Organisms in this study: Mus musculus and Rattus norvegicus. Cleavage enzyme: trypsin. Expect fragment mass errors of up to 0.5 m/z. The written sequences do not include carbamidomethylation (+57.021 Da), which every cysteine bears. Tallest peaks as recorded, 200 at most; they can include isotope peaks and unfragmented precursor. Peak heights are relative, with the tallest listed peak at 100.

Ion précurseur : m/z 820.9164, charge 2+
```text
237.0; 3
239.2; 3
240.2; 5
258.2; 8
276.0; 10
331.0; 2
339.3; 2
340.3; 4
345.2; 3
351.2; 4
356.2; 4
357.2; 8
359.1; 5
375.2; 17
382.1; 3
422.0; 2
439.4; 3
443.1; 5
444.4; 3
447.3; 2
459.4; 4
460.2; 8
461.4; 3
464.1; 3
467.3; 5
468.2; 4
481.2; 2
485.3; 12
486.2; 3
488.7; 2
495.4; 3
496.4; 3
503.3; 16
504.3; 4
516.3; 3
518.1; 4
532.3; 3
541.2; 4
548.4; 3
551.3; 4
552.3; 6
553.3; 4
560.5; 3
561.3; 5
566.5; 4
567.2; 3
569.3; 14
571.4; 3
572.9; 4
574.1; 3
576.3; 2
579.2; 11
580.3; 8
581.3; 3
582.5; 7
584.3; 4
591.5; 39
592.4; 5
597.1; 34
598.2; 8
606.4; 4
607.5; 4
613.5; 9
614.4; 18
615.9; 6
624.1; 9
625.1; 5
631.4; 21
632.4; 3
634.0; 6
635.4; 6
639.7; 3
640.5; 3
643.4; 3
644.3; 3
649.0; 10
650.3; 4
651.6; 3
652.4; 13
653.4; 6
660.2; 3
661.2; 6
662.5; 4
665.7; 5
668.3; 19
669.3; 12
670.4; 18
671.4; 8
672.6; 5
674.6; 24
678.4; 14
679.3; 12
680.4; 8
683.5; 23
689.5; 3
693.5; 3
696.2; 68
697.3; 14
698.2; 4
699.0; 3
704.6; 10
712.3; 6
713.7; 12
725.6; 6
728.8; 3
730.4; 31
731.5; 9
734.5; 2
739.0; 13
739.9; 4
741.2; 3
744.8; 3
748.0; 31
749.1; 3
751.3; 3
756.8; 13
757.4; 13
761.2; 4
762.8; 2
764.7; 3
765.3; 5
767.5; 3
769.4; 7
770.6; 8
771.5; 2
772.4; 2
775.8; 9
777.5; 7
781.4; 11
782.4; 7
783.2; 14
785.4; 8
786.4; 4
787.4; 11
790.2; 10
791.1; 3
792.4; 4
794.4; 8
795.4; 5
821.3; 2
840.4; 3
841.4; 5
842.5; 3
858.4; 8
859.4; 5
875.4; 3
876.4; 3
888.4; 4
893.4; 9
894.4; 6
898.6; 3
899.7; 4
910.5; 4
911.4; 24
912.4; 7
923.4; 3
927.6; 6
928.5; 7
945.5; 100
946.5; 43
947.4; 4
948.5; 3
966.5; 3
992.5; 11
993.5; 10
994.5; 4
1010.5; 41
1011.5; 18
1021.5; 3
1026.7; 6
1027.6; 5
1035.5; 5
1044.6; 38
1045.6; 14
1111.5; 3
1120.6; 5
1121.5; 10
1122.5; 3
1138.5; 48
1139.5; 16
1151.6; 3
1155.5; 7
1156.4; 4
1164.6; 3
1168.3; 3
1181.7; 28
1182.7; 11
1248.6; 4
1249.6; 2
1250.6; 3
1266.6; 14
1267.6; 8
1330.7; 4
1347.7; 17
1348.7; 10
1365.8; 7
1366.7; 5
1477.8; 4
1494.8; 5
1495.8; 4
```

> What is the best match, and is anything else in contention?
TNEDHVSQVQKVEK, probability 99%

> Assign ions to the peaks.
| m/z | ion |
|---|---|
| 258.2 | y(2)-H2O |
| 276.0 | y(2) |
| 345.2 | b(3) |
| 357.2 | y(3)-H2O |
| 375.2 | y(3) |
| 443.1 | b(4)-NH3 |
| 460.2 | b(4) |
| 461.4 | b(4) M+1 |
| 485.3 | y(4)-H2O |
| 486.2 | y(4)-H2O M+1 |
| 503.3 | y(4) |
| 504.3 | y(4) M+1 |
| 569.3 | a(5) |
| 579.2 | b(5)-H2O |
| 591.5 | y(10)²⁺ |
| 597.1 | b(5) |
| 598.2 | b(5) M+1 |
| 614.4 | y(5)-NH3 |
| 631.4 | y(5) |
| 632.4 | y(5) M+1 |
| 649.0 | y(11)²⁺ |
| 668.3 | a(6) |
| 678.4 | b(6)-H2O |
| 683.5 | b(12)²⁺ |
| 696.2 | b(6) |
| 697.3 | b(6) M+1 |
| 730.4 | y(6) |
| 731.5 | y(6) M+1 |
| 748.0 | b(13)²⁺ |
| 765.3 | b(7)-H2O |
| 770.6 | y(13)²⁺ |
| 783.2 | b(7) |
| 841.4 | y(7)-NH3 |
| 842.5 | y(7)-NH3 M+1 |
| 858.4 | y(7) |
| 859.4 | y(7) M+1 |
| 893.4 | b(8)-H2O |
| 911.4 | b(8) |
| 912.4 | b(8) M+1 |
| 928.5 | y(8)-NH3 |
| 945.5 | y(8) |
| 946.5 | y(8) M+1 |
| 992.5 | b(9)-H2O |
| 1010.5 | b(9) |
| 1011.5 | b(9) M+1 |
| 1044.6 | y(9) |
| 1045.6 | y(9) M+1 |
| 1121.5 | b(10)-NH3 |
| 1122.5 | b(10)-NH3 M+1 |
| 1138.5 | b(10) |
| 1139.5 | b(10) M+1 |
| 1164.6 | y(10)-NH3 |
| 1181.7 | y(10) |
| 1182.7 | y(10) M+1 |
| 1248.6 | b(11)-H2O |
| 1266.6 | b(11) |
| 1267.6 | b(11) M+1 |
| 1347.7 | b(12)-H2O |
| 1348.7 | b(12)-H2O M+1 |
| 1365.8 | b(12) |
| 1366.7 | b(12) M+1 |
| 1494.8 | b(13) |
| 1495.8 | b(13) M+1 |

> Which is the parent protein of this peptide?
IQ motif and SEC7 domain-containing protein 1 (Iqsec1, Q8R0S2, Mus musculus), residues 712 to 725; number of other genes with the same peptide: 1.